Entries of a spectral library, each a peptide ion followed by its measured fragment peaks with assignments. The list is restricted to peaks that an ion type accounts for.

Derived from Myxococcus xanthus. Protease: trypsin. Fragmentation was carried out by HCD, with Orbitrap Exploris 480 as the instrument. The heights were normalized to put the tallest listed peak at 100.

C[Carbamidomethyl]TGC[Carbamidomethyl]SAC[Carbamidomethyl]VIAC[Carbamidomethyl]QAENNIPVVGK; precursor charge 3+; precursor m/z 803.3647
[262.086,5] <b2>
[289.097,11] <internal C[Carbamidomethyl]Q>
[296.198,11] <internal PVV>
[303.203,32] <y3>
[319.107,7] <b3>
[360.134,9] <internal AC[Carbamidomethyl]Q>
[479.140,5] <b4>
[499.325,100] <y5>
[612.411,6] <y6>
[637.207,7] <b6>
[726.459,5] <y7>
[797.238,11] <b7>
[840.501,10] <y8>
[878.287,6] <b8-H2O>
[896.305,25] <b8>
[969.540,15] <y9>
[1009.390,15] <b9>
[1040.574,17] <y10>
[1080.425,9] <b10>
[1328.670,7] <y12>
[1399.704,7] <y13>
Estimated confidence: confident